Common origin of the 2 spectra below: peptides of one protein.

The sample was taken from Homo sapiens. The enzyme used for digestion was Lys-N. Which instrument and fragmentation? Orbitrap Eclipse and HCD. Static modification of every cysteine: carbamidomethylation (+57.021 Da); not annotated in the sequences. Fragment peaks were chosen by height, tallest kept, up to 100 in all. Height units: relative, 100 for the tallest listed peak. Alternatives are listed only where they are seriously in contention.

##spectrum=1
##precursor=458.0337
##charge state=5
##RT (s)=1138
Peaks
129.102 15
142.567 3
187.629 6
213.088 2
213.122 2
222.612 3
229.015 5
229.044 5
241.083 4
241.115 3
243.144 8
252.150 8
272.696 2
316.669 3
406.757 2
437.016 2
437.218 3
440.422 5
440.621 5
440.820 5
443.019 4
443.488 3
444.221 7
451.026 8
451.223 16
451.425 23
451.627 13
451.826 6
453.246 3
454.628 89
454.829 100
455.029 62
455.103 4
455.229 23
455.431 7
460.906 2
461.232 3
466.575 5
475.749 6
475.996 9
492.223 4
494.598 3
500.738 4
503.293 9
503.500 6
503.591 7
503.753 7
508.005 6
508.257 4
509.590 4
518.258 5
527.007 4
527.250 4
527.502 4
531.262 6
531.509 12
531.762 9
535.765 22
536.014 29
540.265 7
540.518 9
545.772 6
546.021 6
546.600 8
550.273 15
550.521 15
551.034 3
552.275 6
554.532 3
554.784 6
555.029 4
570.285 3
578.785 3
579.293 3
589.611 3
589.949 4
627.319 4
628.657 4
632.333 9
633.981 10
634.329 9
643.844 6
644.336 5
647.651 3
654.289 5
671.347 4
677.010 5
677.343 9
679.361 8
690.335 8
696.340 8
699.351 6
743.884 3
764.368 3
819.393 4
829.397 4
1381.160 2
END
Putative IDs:
- KEEERQEALRQQEEERKA - secure, 99%
Assigned peaks:
y3^2+	187.629
b2-17	241.115
y4-18^2+	243.144
y4^2+	252.150
y5^2+	316.669
y11^3+	453.246
p-17^5+	454.628
p-17^5+ 13C	454.829
p-17^5+ 13C2	455.029
p-17^5+ 13C3	455.229
b11^3+	466.575
b8-17^2+	492.223
b8^2+	500.738
y4	503.293
b13^3+	552.275
y9-17^2+	578.785
y5	632.333
y10^2+	643.844
y16^3+	677.010
y16^3+ 13C	677.343
y11^2+	679.361
b16^3+	690.335
b11^2+	699.351
y12^2+	743.884
b13-17^2+	819.393

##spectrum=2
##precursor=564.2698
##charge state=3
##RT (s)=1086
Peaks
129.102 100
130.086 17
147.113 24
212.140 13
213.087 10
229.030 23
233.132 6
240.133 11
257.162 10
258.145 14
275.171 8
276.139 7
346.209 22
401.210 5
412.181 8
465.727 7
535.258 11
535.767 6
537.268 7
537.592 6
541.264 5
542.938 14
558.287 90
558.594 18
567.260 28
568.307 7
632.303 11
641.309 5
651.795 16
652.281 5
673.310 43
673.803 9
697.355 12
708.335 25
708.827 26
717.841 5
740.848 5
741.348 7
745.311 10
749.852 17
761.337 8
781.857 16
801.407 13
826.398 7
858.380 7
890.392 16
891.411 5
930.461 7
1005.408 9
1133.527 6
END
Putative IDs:
- KM[Oxidation]LGGEEEKDPDAQK - secure, 99%
Assigned peaks:
y1-18	129.102
y1-17	130.086
y1	147.113
b2-64	212.140
int DP	213.087
y2-18	257.162
y2-17	258.145
y2	275.171
b2	276.139
y3	346.209
y7^2+	401.210
int PDAQ	412.181
y8^2+	465.727
y5-17	541.264
p-64^3+	542.938
y5	558.287
p-17^3+	558.594
b10^2+	567.260
b6-64	568.307
b6	632.303
y12^2+	651.795
y6	673.310
b7-64	697.355
y13^2+	708.335
b13^2+	708.827
y14-64^2+	749.852
b7	761.337
y14^2+	781.857
y7	801.407
b8-64	826.398
b8	890.392
y8	930.461
b10	1133.527

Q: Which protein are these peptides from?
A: Complexin-2 (CPLX2, Q6PUV4).

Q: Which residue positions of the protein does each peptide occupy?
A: KMLGGEEEKDPDAQK (18-32), KEEERQEALRQQEEERKA (33-50).

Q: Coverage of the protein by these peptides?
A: They cover 33 of 134 residues (25%).